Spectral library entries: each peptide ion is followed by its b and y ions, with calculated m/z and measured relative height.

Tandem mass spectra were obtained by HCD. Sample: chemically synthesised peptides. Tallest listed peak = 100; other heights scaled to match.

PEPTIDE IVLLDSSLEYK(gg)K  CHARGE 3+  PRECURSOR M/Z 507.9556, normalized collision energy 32
147.113 12 y1
213.160 100 b2
276.661 1 y3++
326.244 30 b3
389.251 52 y2
397.724 4 y5++
439.328 8 b4
484.756 3 y7++
542.269 5 y8++
552.314 90 y3
554.355 8 b5
598.812 9 y9++
641.387 3 b6
655.354 6 y10++
681.357 88 y4
728.419 3 b7
794.441 36 y5
881.473 25 y6
968.505 34 y7
1083.532 77 y8
1196.616 20 y9
1309.700 1 y10

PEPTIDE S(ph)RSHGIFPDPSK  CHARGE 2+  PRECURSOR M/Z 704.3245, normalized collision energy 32
147.113 13 y1
234.145 14 y2
331.198 100 y3
446.225 3 y4
539.229 3 b9++
543.277 17 y5
620.825 4 y11++
690.346 12 y6
718.303 3 b6
860.451 2 y8
865.372 6 b7
1077.451 11 b9
1084.542 3 y10

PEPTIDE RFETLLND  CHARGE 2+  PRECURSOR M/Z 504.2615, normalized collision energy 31
134.045 9 y1
248.088 35 y2
361.172 3 y3
380.721 1 b6++
433.219 5 b3
534.267 22 b4
647.351 100 b5
760.435 60 b6
874.478 7 b7

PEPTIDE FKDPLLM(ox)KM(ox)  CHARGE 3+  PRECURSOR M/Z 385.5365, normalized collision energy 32
166.053 15 y1
196.102 6 b3++
244.629 2 b4++
276.171 22 b2
277.637 8 y4++
294.148 100 y2
382.706 3 y6++
391.198 73 b3
441.184 66 y3
488.250 46 b4
554.268 52 y4
601.334 22 b5
667.352 3 y5
714.419 1 b6
764.404 2 y6

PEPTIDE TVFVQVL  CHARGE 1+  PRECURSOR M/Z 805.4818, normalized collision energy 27
132.102 35 y1
201.123 8 b2
348.192 100 b3
359.229 46 y3
447.260 96 b4
458.297 12 y4
575.319 94 b5
674.387 58 b6

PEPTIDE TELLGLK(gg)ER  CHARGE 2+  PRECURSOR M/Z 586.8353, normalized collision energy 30
175.119 4 y1
231.098 67 b2
304.162 5 y2
344.182 40 b3
358.706 3 y5++
415.248 6 y6++
457.266 2 b4
471.790 8 y7++
514.287 2 b5
546.299 15 y3
659.383 11 y4
716.405 100 y5
829.489 54 y6
942.573 40 y7
1071.616 1 y8

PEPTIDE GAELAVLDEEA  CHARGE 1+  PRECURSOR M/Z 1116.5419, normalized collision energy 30
129.066 13 b2
219.098 3 y2
258.108 33 b3
371.193 41 b4
442.230 100 b5
541.298 55 b6
654.382 8 b7
675.320 3 y6
898.452 3 b9

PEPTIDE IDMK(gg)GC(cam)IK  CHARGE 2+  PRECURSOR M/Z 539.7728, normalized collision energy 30
147.113 27 y1
229.118 44 b2
260.197 8 y2
360.159 2 b3
360.197 4 y5++
420.228 6 y3
425.717 66 y6++
477.249 78 y4
483.231 31 y7++
602.297 8 b4
659.318 1 b5
719.387 46 y5
819.349 9 b6
850.427 68 y6
932.433 8 b7
965.454 100 y7